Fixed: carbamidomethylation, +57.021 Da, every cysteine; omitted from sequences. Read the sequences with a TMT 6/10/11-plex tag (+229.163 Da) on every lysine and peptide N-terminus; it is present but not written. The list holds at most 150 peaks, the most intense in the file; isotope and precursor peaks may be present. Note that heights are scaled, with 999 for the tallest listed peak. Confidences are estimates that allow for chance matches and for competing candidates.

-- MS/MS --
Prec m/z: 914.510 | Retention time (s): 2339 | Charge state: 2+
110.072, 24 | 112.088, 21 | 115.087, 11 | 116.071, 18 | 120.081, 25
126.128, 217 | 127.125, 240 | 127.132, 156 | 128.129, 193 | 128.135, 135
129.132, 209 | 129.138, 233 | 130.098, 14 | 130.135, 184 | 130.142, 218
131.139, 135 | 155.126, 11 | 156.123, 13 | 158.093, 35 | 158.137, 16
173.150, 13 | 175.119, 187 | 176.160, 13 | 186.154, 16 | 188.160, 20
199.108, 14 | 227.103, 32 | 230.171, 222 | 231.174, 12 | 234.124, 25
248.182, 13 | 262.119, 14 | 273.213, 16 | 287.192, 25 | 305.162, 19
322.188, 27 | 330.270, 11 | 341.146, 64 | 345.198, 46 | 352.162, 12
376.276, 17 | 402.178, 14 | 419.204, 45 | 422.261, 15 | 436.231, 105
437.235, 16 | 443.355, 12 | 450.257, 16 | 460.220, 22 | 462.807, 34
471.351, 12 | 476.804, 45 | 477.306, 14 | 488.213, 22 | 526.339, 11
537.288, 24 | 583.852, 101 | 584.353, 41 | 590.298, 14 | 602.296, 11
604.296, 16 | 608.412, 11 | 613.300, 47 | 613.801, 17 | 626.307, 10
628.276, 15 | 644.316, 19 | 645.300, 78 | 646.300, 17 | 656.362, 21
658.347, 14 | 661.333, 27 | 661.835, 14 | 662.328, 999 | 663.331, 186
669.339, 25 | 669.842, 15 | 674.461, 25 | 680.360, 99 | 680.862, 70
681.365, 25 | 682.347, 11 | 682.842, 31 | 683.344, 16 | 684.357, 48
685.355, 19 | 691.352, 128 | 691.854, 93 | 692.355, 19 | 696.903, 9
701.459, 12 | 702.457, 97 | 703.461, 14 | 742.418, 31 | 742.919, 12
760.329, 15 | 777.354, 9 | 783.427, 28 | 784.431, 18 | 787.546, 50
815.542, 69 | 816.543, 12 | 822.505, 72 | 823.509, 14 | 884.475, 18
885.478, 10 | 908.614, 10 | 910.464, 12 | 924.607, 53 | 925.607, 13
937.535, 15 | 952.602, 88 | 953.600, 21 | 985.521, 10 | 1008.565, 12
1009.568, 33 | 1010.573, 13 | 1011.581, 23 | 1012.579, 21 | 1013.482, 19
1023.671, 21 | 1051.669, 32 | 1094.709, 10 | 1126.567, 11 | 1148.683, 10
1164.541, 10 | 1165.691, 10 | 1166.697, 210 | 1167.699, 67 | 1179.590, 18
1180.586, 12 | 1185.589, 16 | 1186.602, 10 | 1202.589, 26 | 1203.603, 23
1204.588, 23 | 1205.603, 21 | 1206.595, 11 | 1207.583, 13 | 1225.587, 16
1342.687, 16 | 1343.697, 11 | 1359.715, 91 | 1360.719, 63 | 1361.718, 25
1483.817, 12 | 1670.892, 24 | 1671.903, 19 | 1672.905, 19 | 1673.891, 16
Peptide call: DKLHVDPENFR 0.99
PTMs: only the fixed ones | Chemical formula: C76[13C]8H132N20[15N]2O23 | Calculated mass: 1827.0045 Da | Observed mass: 1827.005 Da | Termini: one end was not made by the enzyme | Residues the ladder does not order: P7-E8
Peak labels:
| m/z | ion |
|---|---|
| 175.119 | y1 |
| 322.188 | y2 |
| 436.231 | y3 |
| 662.328 | y5 |
| 777.354 | y6 |
| 1013.482 | y8 |
| 1126.567 | y9 |
| 1483.817 | y10 |
| 742.418 | y10 2+ |
| 345.198 | b1 |
| 702.457 | b2 |
| 815.542 | b3 |
| 952.602 | b4 |
| 1051.669 | b5 |
| 526.339 | b5 2+ |
| 1166.697 | b6 |
| 583.852 | b6 2+ |
| 696.903 | b8 2+ |
| 158.093 | y1-NH3 |
| 305.162 | y2-NH3 |
| 419.204 | y3-NH3 |
| 644.316 | y5-H2O |
| 645.300 | y5-NH3 |
| 760.329 | y6-NH3 |
| 1148.683 | b6-H2O |
| 674.461 | a2 |
| 787.546 | a3 |
| 924.607 | a4 |
| 1023.671 | a5 |
| 199.108 | int. PE-CO |
| 227.103 | int. PE |
| 234.124 | int. NF-CO |
| 262.119 | int. NF |
| 341.146 | int. PEN |
| 352.162 | int. HVD |
| 443.355 | int. KL-CO |
| 471.351 | int. KL |
| 488.213 | int. PENF |
| 608.412 | int. KLH |
| 110.072 | imm(H) |
| 112.088 | imm(R-NH3) |
| 120.081 | imm(F) |
| 230.171 | cleaved tag |
| 126.128 | reporter |
| 127.125 | reporter |
| 127.132 | reporter |
| 128.129 | reporter |
| 128.135 | reporter |
| 129.132 | reporter |
| 129.138 | reporter |
| 130.135 | reporter |
| 130.142 | reporter |
| 131.139 | reporter |
| 231.174 | cleaved tag isotope |
| 437.235 | y3 isotope |
| 584.353 | b6 2+ isotope |
| 646.300 | y5-NH3 isotope |
| 663.331 | y5 isotope |
| 703.461 | b2 isotope |
| 742.919 | y10 2+ isotope |
| 816.543 | b3 isotope |
| 925.607 | a4 isotope |
| 953.600 | b4 isotope |
| 1167.699 | b6 isotope |

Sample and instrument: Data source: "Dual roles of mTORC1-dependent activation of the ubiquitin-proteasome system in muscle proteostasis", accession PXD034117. Organism(s): Mus musculus. Sample details: material: skeletal muscle. Digest: trypsin. What were the spectra measured on? Q Exactive HF.